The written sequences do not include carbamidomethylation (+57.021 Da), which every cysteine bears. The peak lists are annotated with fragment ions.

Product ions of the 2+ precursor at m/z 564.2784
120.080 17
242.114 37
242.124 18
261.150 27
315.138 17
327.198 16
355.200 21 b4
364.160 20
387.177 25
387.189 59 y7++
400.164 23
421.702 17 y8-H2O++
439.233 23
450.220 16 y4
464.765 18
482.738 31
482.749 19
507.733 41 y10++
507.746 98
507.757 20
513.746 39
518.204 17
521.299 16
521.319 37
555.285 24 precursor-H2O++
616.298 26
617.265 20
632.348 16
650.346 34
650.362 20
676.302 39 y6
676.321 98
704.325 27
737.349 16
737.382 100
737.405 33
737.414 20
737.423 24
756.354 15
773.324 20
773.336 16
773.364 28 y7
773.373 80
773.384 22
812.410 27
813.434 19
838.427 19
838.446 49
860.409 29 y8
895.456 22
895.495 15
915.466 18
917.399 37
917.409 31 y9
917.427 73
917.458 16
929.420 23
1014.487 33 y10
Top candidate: IPGSPPESMGR [secure]
PTMs: none
Chemical formula: C47H78N14O16S
Calculated monoisotopic mass: 1126.5441 Da
Precursor mass error: -1.6 ppm
Intensity explained: 19%
Bond coverage: 6 of 10
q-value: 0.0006
From protein: Rab GDP dissociation inhibitor beta (GDI2, P50395)
Location: 58-68
Protein's organism: Homo sapiens
Order not fixed by the main ion series: P6-E7, S8-R11

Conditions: Organism(s): Homo sapiens. Peptides were generated by digestion with trypsin. Measured on TripleTOF 5600.